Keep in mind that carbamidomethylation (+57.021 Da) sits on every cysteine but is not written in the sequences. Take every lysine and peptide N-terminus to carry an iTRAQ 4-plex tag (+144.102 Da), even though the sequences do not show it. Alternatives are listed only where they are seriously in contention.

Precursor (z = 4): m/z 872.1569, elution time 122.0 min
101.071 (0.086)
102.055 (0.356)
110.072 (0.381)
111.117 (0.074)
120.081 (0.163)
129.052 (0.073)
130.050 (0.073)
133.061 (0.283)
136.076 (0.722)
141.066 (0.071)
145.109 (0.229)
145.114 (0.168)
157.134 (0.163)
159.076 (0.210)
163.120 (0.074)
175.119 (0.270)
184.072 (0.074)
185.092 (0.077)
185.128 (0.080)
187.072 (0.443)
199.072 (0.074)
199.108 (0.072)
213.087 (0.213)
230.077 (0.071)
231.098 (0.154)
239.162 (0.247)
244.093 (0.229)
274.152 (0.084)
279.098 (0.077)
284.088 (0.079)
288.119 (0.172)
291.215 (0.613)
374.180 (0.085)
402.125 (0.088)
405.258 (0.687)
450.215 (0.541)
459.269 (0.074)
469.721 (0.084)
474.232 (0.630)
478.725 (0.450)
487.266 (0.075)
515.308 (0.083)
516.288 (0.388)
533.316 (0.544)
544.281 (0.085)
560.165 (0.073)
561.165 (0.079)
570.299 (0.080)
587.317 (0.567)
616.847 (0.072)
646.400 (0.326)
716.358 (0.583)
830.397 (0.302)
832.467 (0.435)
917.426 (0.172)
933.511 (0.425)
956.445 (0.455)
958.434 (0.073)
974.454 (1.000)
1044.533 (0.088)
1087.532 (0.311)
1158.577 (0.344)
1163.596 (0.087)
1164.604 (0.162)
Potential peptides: {"EAELENSGLALYDGNDDADGETETGEIQNK": "very strong, 99%"}
Cleavages seen: 16 of 29
Protein match: Zinc finger CCHC domain-containing protein 8 (Zcchc8, Q9CYA6)
Residues: 328-357
Species: Mus musculus
Stretches of unproven order: A2-E3, L11-E21, T22-E23, G25-E26
Peak annotations:
mz,ion
974.454,b8
136.076,imm Y
405.258,y2
474.232,b3
291.215,y1
716.358,b5
587.317,b4
533.316,y3
956.445,b8-H2O
187.072,internal-DA
832.467,y6
933.511,y7
516.288,y3-NH3
102.055,imm E
1158.577,b10
646.400,y4
1087.532,b9
830.397,b6
244.093,internal-EN
145.109,whole tag
213.087,internal-ET-H2O
159.076,internal-TG
288.119,internal-GET
917.426,b7
157.134,internal-LA-CO
231.098,internal-ET
402.125,internal-DGND
1163.596,y9
101.071,imm Q
274.152,b1
515.308,y3-H2O
185.128,internal-LA
279.098,internal-YD
141.066,internal-TG-H2O
230.077,internal-ND

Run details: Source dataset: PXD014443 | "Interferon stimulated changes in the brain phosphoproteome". Biological source: Mus musculus. Cleaved with trypsin. Which instrument? Q Exactive.